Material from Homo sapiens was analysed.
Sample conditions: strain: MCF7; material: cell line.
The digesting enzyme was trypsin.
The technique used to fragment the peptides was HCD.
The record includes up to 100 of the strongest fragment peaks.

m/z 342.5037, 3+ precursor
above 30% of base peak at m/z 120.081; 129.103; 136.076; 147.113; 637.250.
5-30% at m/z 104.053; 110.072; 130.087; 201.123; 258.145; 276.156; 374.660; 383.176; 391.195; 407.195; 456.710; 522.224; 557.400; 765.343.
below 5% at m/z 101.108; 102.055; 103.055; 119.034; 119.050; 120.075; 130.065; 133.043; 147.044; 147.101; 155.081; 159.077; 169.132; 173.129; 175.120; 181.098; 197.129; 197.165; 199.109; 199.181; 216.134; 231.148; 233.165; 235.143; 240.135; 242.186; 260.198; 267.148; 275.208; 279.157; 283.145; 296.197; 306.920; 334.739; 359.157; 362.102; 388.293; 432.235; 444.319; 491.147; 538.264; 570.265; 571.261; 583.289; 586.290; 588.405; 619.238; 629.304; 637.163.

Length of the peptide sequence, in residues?
The peptide has 8 residues.

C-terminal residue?
The residue is lysine (K).

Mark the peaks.
mz,ion
147.11,y(1)
276.16,y(2)
407.20,y(3)
522.22,y(4)
637.25,y(5)
765.34,y(6)
383.18,y(6)^2+
456.71,y(7)^2+
129.10,y(1)-H2O
130.09,y(1)-NH3
258.15,y(2)-H2O
619.24,y(5)-H2O
374.66,y(6)-NH3^2+
233.17,a(2)
359.16,KDD internal
362.10,DDM internal
391.20,FKD internal
491.15,DDME internal
101.11,imm K
102.06,imm E
104.05,imm M
120.08,imm F

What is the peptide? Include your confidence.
{"LFKDDMEK": "99%"}

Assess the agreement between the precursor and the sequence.
Calculated m/z: 342.5039; error: -0.6 ppm.